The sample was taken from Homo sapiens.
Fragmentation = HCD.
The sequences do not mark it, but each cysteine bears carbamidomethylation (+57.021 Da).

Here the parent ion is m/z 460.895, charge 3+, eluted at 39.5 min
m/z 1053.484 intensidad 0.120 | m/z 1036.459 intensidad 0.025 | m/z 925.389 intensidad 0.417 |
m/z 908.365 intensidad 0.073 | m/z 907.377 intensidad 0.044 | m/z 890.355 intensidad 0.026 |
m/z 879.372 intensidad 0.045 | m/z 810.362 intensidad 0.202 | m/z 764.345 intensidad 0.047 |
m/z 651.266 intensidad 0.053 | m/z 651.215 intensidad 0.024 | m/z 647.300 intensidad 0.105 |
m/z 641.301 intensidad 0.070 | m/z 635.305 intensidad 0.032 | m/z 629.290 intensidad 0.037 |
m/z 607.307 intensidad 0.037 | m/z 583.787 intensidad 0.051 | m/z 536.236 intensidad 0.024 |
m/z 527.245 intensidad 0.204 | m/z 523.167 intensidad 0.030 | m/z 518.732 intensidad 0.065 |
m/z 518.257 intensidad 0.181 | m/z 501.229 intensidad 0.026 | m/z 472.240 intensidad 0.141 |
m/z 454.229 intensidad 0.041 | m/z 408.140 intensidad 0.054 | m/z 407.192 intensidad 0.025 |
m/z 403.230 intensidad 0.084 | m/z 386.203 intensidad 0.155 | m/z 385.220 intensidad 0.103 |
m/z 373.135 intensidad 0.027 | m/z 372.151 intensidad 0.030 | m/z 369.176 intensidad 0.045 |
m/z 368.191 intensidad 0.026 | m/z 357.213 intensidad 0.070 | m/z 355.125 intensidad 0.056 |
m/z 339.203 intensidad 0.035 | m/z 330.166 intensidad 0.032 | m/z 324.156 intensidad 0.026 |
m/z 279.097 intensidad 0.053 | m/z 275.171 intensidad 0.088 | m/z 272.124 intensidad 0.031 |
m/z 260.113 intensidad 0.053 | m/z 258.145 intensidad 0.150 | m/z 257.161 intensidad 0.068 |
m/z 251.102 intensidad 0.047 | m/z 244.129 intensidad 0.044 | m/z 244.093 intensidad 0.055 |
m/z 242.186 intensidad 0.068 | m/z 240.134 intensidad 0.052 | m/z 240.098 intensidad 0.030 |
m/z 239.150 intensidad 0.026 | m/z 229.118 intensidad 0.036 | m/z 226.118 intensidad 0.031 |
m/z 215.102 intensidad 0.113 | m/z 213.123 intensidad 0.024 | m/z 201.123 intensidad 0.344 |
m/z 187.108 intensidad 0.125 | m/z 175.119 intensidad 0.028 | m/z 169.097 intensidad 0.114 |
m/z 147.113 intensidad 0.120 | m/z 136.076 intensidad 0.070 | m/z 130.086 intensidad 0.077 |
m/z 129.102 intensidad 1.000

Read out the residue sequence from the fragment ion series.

Precursor m/z 460.895, charge 3+, neutral mass 1379.663 Da.

With water plus a proton (19.018) as the starting point, the y ladder from the C-terminus reads:
y1 147.113: +128.095 = K
y2 275.171: +128.058 = Q
y3 403.230: +128.059 = Q
y4 518.257: +115.027 = D
y5 647.300: +129.043 = E
y6 810.362: +163.062 = Y
y7 925.389: +115.027 = D
y8 1053.484: +128.095 = K
From the final y ion to the whole peptide (MH+): 327.19 = an open gap

Reading, N- to C-terminus: {327.19}KDYEDQQK (unresolved stretches are given as masses).

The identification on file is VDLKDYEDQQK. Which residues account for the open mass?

The gap of 327.19 is VDL, calculated 327.179.
The peptide's calculated mass is 1379.657 Da.

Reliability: 0.99
Fragment assignments: 147.113 -> y1 | 275.171 -> y2 | 403.230 -> y3 | 518.257 -> y4 | 647.300 -> y5 | 324.156 -> y5 2+ | 810.362 -> y6 | 925.389 -> y7 | 1053.484 -> y8 | 527.245 -> y8 2+ | 583.787 -> y9 2+ | 641.301 -> y10 2+ | 215.102 -> b2 | 129.102 -> y1-H2O | 130.086 -> y1-NH3 | 257.161 -> y2-H2O | 258.145 -> y2-NH3 | 385.220 -> y3-H2O | 386.203 -> y3-NH3 | 501.229 -> y4-NH3 | 629.290 -> y5-H2O | 907.377 -> y7-H2O | 908.365 -> y7-NH3 | 1036.459 -> y8-NH3 | 518.732 -> y8-NH3 2+ | 187.108 -> a2 | 201.123 -> internal-DL-CO | 229.118 -> internal-DL | 242.186 -> internal-LK | 244.093 -> internal-DQ | 244.129 -> internal-KD | 251.102 -> internal-DY-CO | 279.097 -> internal-DY | 355.125 -> internal-EDQ-H2O | 357.213 -> internal-DLK | 372.151 -> internal-DQQ | 373.135 -> internal-EDQ | 407.192 -> internal-KDY | 408.140 -> internal-DYE | 472.240 -> internal-DLKD | 523.167 -> internal-DYED | 536.236 -> internal-KDYE | 136.076 -> imm(Y)